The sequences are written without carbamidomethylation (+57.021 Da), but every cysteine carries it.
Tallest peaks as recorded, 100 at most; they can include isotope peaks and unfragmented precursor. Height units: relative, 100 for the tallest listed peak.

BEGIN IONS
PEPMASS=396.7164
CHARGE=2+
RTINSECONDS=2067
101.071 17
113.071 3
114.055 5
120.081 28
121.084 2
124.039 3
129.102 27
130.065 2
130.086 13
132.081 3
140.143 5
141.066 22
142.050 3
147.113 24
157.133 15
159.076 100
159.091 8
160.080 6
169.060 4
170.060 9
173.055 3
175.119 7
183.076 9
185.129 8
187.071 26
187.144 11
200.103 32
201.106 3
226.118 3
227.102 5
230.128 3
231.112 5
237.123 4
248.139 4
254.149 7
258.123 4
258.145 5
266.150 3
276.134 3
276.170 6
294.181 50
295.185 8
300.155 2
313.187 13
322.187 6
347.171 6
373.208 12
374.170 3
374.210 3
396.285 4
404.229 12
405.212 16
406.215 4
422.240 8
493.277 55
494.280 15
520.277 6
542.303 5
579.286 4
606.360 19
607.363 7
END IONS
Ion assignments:
147.11	y1
294.18	y2
422.24	y3
493.28	y4
606.36	y5
187.07	b2
300.16	b3
129.10	y1-18
130.09	y1-17
276.17	y2-18
404.23	y3-18
405.21	y3-17
169.06	b2-18
159.08	a2
157.13	internal-AI-28
185.13	internal-AI
200.10	internal-AQ
248.14	internal-QF-28
276.13	internal-QF
313.19	internal-IAQ
347.17	internal-AQF
101.07	imm Q
120.08	imm F
121.08	imm F iso1
160.08	a2 iso1
201.11	internal-AQ iso1
295.19	y2 iso1
406.22	y3-17 iso1
494.28	y4 iso1
607.36	y5 iso1
Ranking: {"DAIAQFK": "99%"}
Modifications: none
Chemical formula: C36H57N9O11
Theoretical neutral mass: 791.4178 Da
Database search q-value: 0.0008
Protein match: Uncharacterized AAA domain-containing protein ycf46 (Synpcc7942_0417, Q31R70)
Neutral mass: 791.418 Da
Order taken from the database: D1-A2

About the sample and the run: This one is from Synechococcus elongatus PCC 7942 = FACHB-805. Sample conditions: strain: PCC 7942; material: isolated thylakoid membranes; genotype: wild type; medium: BG11; treatment: growth light (40 µmol photons m-2 s-1); time: 14 days. Cleaved with trypsin. The spectra were recorded on Q Exactive.